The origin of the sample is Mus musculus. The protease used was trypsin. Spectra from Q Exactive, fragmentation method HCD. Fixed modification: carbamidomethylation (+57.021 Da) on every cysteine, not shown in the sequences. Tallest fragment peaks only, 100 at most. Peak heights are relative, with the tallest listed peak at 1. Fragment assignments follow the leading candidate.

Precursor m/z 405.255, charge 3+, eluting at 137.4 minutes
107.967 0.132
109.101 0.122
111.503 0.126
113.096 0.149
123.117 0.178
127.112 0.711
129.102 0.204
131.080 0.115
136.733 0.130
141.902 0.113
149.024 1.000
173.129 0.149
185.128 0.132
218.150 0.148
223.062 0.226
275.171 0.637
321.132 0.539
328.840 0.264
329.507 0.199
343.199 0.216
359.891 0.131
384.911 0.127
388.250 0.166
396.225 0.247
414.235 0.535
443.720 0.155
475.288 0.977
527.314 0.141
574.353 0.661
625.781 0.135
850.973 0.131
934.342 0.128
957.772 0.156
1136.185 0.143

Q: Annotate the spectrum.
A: [(475.288, "y5"), (574.353, "y6"), (275.171, "y3"), (343.199, "b4"), (129.102, "y1-H2O"), (388.250, "y4"), (173.129, "a2"), (218.150, "y2"), (527.314, "b6")]

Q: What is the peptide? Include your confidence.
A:
1. ISAALALVSLGAK (0.95)

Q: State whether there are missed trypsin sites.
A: The peptide contains none.

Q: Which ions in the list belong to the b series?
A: b4 and b6.

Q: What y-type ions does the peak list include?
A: y2, y3, y4, y5 and y6.